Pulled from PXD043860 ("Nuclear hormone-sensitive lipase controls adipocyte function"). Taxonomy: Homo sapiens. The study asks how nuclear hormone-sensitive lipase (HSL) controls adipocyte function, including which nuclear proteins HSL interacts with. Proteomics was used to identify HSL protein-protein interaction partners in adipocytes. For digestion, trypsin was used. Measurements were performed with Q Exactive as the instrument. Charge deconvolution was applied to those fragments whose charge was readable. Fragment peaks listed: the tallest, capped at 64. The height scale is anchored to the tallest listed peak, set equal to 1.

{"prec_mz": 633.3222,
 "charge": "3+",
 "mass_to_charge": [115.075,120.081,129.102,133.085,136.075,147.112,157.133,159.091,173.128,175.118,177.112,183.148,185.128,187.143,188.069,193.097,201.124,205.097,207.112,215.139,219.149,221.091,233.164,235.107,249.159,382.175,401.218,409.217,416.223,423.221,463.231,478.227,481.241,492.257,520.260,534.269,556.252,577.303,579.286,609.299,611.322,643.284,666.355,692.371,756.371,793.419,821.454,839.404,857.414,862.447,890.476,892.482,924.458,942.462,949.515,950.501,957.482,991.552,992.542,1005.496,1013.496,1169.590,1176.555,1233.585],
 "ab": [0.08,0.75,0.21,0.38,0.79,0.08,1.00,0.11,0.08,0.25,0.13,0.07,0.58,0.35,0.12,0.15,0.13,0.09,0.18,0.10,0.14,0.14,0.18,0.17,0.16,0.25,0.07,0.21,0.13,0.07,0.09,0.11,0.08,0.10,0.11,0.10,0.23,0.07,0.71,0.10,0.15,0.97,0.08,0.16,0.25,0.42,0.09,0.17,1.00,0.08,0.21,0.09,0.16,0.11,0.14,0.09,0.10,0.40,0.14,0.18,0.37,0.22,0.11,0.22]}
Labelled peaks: {"175.118": "y1+ +R", "409.217": "y3+ +AY", "556.252": "y4+ +M(ox)", "643.284": "y5+ +S", "756.371": "y6+ +L", "857.414": "y7+ +T", "1013.496": "y9+ +GV", "1176.555": "y10+ +Y", "1233.585": "y11+ +G", "185.128": "b2+ +AL", "942.462": "b9+", "492.257": "y4-CH4SO+", "579.286": "y5-CH4SO+", "692.371": "y6-CH4SO+", "793.419": "y7-CH4SO+", "839.404": "y7-H2O+", "892.482": "y8-CH4SO+", "1169.590": "y11-CH4SO+", "401.218": "b4-H2O+", "924.458": "b9-H2O+", "157.133": "a2+", "173.128": "LS-CO internal", "187.143": "TL-CO internal", "193.097": "GY-CO internal", "201.124": "LS internal", "207.112": "SF-CO internal", "215.139": "TL internal", "221.091": "GY internal", "235.107": "SF internal", "382.175": "SFF internal", "481.241": "SFFV internal", "120.081": "imm(F)", "136.075": "imm(Y)"}
Shortlist:
1) ALSFFVGYGVTLSM(ox)AYR | confident, 99%
Elemental formula: C89H132N20O24S
Theoretical neutral mass: 1896.9444 Da
Precursor error: +0.2 ppm
Share of listed intensity explained: 72%
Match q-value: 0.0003
From protein: Microsomal glutathione S-transferase 1 (MGST1, P10620)
Residues: 131-147
Taxon: Homo sapiens